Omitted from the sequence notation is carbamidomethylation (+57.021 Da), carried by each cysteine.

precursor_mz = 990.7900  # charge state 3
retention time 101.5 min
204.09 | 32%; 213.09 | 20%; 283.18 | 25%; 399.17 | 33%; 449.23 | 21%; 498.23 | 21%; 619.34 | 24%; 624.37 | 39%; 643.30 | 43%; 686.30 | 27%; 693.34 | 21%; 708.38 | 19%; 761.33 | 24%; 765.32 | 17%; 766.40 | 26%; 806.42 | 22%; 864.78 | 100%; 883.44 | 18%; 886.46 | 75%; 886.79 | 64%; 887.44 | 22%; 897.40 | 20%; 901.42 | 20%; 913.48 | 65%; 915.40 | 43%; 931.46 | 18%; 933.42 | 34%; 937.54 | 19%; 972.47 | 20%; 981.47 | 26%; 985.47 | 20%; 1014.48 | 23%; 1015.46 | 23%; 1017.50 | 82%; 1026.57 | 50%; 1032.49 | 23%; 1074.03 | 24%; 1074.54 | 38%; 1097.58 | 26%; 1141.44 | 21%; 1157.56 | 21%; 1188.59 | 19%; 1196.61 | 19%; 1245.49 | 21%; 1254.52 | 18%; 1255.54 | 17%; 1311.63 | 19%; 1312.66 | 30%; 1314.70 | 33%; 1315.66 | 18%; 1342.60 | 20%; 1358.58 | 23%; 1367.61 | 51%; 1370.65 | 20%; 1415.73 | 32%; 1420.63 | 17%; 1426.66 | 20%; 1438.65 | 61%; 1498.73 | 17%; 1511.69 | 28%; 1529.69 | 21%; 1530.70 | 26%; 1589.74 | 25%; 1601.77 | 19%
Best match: GIASMHCSANTDLNGENTAIFFGLSGTGK
Match confidence: 55%
Next best: GIAAM[Oxidation]HCSANTDLNGENTAIFFGLSGTGK 35%
Observed mass: 2969.348 Da
Fragment assignments for the leading candidate: 449.23 (y5) | 619.34 (y7) | 765.32 (b15²⁺) | 766.40 (y8) | 913.48 (y9) | 1026.57 (y10) | 1245.49 (b12) | 1358.58 (b13) | 1498.73 (y15)

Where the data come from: Peptides were generated by digestion with trypsin.